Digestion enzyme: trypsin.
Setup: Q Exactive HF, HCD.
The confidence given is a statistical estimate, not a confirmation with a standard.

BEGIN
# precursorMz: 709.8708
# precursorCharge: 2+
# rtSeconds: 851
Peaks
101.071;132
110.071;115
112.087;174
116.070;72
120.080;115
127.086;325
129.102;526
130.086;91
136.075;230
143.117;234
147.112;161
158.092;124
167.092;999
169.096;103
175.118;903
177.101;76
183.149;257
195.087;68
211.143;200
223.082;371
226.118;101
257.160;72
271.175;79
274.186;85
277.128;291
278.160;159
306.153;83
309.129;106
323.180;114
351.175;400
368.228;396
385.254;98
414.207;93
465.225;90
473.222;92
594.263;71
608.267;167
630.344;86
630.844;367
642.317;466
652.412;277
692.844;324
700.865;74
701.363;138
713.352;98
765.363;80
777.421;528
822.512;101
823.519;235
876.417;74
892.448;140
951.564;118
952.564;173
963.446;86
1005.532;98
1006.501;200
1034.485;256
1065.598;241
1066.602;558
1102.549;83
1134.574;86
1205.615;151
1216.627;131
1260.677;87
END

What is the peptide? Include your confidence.
(+57.02)-RAELDAYSAPIR (confidence 0.85)

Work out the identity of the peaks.
mz,ion
112.087,imm(R-NH3)
136.075,imm(Y)
158.092,y1-NH3
175.118,y1
271.175,y2-NH3
368.228,y3-NH3
385.254,y3
414.207,b3
473.222,b8-H2O++
642.317,b5
700.865,p-H2O++
701.363,p-NH3++
713.352,b6
777.421,y7
876.417,b7
892.448,y8
963.446,b8
1005.532,y9
1034.485,b9
1134.574,y10
1205.615,y11

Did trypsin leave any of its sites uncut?
missed=1; after R1.

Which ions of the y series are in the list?
y1, y3, y7, y8, y9, y10 and y11.